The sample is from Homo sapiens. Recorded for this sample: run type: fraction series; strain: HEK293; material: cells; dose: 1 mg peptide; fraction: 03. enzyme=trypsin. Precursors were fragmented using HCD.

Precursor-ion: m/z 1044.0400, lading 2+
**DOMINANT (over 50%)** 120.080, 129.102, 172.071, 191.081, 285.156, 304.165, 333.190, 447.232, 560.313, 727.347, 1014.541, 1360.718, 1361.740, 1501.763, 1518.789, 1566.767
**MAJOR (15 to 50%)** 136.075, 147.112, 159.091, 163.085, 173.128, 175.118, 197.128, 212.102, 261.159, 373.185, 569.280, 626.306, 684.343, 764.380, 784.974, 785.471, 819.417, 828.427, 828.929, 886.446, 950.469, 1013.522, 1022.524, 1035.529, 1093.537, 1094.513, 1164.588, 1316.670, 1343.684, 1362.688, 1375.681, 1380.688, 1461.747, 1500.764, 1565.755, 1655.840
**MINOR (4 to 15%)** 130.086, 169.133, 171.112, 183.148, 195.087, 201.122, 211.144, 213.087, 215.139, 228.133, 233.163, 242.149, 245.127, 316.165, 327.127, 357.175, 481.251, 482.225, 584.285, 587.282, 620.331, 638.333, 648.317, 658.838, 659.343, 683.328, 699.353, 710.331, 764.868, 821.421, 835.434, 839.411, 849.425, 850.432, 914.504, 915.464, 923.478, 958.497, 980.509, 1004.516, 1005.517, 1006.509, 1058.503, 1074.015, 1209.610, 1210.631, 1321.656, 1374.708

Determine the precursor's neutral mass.
2086.065 Da. Working: subtract the proton mass 1.00728 from the m/z, then multiply by 2.

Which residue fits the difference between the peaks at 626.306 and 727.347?
gap=101.041; residue=threonine (T); residue mass=101.048

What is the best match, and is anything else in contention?
[Carbamyl]-QLFHGTPVTIENFLNWK
Chance of being right: 0.90

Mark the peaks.
120.080 [Imm-F] | 129.102 [y1-H2O] | 130.086 [y1-NH3] | 147.112 [y1] | 159.091 [Imm-W] | 169.133 [int(PV-CO)] | 172.071 [b1] | 173.128 [int(VT-CO)] | 195.087 [int(HG)] | 197.128 [int(PV)] | 201.122 [int(VT)] | 215.139 [int(TI)] | 228.133 [int(LN)] | 233.163 [int(LF-CO)] | 261.159 [int(LF)] | 285.156 [b2] | 316.165 [y2-NH3] | 333.190 [y2] | 357.175 [int(IEN)] | 447.232 [y3] | 560.313 [y4] | 569.280 [b4] | 626.306 [b5] | 699.353 [a6] | 710.331 [b6-NH3] | 727.347 [b6] | 764.380 [b13^2] | 819.417 [y14-H2O^2] | 821.421 [y6] | 828.427 [y14^2] | 923.478 [b8] | 950.469 [y7] | 958.497 [y16^2] | 1006.509 [b9-H2O] | 1035.529 [parent-NH3^2] | 1164.588 [y9] | 1343.684 [y11-NH3] | 1360.718 [y11] | 1362.688 [b12-H2O] | 1380.688 [b12] | 1461.747 [y12] | 1500.764 [y13-H2O] | 1501.763 [y13-NH3] | 1518.789 [y13] | 1655.840 [y14]

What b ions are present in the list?
b1, b2, b4, b5, b6, b8, b12 and b13.

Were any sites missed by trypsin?
No missed sites.

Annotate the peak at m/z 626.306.
At m/z 626.306: b5, corresponding to the first 5 residues (QLFHG), charge 1+.